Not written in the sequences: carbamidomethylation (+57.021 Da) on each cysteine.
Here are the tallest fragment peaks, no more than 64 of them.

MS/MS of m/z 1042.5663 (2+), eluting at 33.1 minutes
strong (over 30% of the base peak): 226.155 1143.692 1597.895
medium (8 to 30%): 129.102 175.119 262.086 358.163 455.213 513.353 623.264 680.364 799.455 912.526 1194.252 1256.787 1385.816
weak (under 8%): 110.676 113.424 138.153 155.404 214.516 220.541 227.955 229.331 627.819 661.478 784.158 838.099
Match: TCPKPDELPFSTVVPLKR (fairly confident, 90%)
Mods: only the fixed ones; Precursor error: +2.1 ppm; Measured neutral mass: 2083.118 Da
Peaks accounted for: y1 = 175.119, internal PK = 226.155, b2 = 262.086, internal DEL = 358.163, internal PDEL = 455.213, y4 = 513.353, internal PKPDEL = 680.364, y14++ = 799.455, y10 = 1143.692, y11 = 1256.787, y12 = 1385.816, y14 = 1597.895

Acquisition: The proteins underwent trypsin digestion. MS/MS acquired on Q Exactive.